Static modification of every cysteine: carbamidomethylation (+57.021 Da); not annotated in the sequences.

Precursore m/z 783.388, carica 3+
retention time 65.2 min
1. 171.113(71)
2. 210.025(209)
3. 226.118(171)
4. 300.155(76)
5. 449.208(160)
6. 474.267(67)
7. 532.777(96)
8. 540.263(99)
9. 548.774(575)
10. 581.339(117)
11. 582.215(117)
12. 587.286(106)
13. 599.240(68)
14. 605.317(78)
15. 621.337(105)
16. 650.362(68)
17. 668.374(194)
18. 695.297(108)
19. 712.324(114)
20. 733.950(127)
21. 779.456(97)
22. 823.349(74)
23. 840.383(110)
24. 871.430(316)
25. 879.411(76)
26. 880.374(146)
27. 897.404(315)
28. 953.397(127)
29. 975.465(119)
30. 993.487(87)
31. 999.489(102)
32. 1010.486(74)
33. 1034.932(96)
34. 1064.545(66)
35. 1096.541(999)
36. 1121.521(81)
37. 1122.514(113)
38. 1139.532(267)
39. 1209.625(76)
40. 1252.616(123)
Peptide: QGPSNDIQGLELPQSYFNAAAK (near certain)
Modifications: none; Calculated mass: 2347.1444 Da; Intensity explained: 71%; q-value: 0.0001; Protein's organism: Synechocystis sp.; Measured neutral mass: 2347.142 Da; Order taken from the database: Q1-D6, S15-Y16, N18-K22
Marked peaks:
mz,ion
474.267,y5+
621.337,y6+
871.430,y8+
999.489,y9+
1096.541,y10+
548.774,y10++
1209.625,y11+
605.317,y11++
599.240,b6+
712.324,b7+
840.383,b8+
897.404,b9+
1010.486,b10+
1139.532,b11+
1252.616,b12+
540.263,y10-NH3++
582.215,b6-NH3+
695.297,b7-NH3+
880.374,b9-NH3+
1121.521,b11-H2O+
1122.514,b11-NH3+
171.113,int GL
226.118,int PQ
300.155,int GLE

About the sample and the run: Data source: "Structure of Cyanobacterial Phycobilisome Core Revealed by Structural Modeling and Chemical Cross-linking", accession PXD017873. Sample source (organism): Synechocystis sp. PCC 6803 substr. GT-S. Phycobilisome core was cross-linked with BS3-H12/D12 (10-, 50- or 100-fold excess), quenched with Tris, desalted and acetone precipitated. It was reduced with TCEP, alkylated with iodoacetamide and digested with Lys-C and trypsin, then analysed by LC-MS/MS on a Q Exactive HF. Sample details: treatment: BS3 chemical cross-linking. Proteins were digested with trypsin. What were the spectra measured on? Q Exactive HF.